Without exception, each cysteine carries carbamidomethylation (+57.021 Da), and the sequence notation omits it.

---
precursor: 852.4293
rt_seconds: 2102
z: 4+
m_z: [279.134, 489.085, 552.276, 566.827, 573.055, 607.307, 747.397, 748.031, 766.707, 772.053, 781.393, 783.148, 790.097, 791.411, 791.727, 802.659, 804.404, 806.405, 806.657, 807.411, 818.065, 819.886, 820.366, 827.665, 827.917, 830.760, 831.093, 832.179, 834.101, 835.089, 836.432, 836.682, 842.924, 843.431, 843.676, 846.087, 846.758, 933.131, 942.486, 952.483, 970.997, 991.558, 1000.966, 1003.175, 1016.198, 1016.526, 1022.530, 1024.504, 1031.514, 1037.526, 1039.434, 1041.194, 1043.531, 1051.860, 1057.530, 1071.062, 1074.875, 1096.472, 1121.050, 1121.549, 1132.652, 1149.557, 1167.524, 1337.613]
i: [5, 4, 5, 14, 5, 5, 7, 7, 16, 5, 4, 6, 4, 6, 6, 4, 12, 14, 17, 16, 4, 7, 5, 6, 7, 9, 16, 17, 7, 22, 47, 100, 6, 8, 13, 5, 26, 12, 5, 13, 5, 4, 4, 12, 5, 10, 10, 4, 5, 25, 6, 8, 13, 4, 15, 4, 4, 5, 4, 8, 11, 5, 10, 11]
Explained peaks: y2+ at 279.134, y9+ at 1039.434, y10+ at 1167.524, y26+++ at 952.483, y28+++ at 1024.504, y29+++ at 1057.530, y30++++ at 827.665, b5+ at 552.276, b20++ at 1071.062, b21+++ at 747.397, b22+++ at 790.097, b26+++ at 942.486, b29+++ at 1043.531, b8-H2O+ at 791.411, precursor-CH4SO++++ at 836.432, y30++++ isotope at 827.917, precursor-CH4SO++++ isotope at 836.682
Suggested sequence: VHVTDLSGRETISRVTGGM[+15.9949]KVKADRDESSPY
Conf.: 90%
Alternative assignments: none close
Molecular formula: C142H236N44O51S
Theoretical neutral mass: 3405.6947 Da
Intensity explained: 37%
Bond coverage: 9 of 30
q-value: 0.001
Source protein: Small ribosomal subunit protein uS11 (RPS14, P46295)

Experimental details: Sample source (organism): Chlamydomonas reinhardtii. Co-fractionation and crosslinking mass spectrometry to discover conserved protein complexes in Chlamydomonas reinhardtii. A native cell extract was separated by size exclusion chromatography. Each fraction was crosslinked with DSSO and digested with trypsin or chymotrypsin, and each digest was run twice. Recorded for this sample: run type: fraction series; strain: UTEX 90; material: whole-cell native extract; treatment: DSSO crosslinking (0.5 mM, 1 hour); extract: size exclusion chromatography fraction of native extract; fraction: SEC fraction 6. Digestion: chymotrypsin. Note that the data were acquired on Orbitrap Fusion Lumos with CID fragmentation.